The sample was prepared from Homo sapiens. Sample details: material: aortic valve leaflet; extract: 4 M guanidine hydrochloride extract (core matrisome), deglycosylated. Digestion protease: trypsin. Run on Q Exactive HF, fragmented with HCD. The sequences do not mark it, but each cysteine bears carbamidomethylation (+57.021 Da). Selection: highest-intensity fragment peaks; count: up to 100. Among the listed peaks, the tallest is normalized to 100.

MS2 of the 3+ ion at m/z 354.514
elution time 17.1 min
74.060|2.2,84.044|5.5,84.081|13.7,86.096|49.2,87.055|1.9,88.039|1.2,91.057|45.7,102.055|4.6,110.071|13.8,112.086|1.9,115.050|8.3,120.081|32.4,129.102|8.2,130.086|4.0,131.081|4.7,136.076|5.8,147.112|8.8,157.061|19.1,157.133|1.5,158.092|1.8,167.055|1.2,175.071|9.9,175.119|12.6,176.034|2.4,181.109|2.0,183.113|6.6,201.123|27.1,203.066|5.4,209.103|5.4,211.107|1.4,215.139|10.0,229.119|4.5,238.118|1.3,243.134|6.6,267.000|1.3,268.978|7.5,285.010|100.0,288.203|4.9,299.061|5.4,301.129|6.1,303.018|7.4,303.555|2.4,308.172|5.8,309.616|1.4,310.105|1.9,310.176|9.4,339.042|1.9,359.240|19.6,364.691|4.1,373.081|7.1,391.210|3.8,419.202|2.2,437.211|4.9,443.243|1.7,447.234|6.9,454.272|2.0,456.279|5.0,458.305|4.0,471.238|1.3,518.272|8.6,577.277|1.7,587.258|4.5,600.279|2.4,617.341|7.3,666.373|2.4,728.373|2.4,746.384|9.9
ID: SDLEVAHYK
P(correct): 0.99
Formula: C47H72N12O16
Calculated mass: 1060.5189 Da
Backbone bonds with an ion: 7 of 8
Species: Homo sapiens
Order taken from the database: S1-D2
Peak labels: 147.11 [y1 +K]; 74.06 [y1^2]; 310.18 [y2 +Y]; 447.23 [y3 +H]; 518.27 [y4 +A]; 617.34 [y5 +V]; 746.38 [y6 +E]; 203.07 [b2 +SD]; 129.10 [y1-H2O]; 130.09 [y1-NH3]; 728.37 [y6-H2O]; 364.69 [y6-H2O^2]; 175.07 [a2]; 308.17 [internal VAH]; 437.21 [internal EVAH]; 471.24 [internal VAHY]; 84.04 [imm E-H2O]; 84.08 [imm K-NH3]; 86.10 [imm L/I]; 88.04 [imm D]; 102.06 [imm E]; 110.07 [imm H]; 136.08 [imm Y]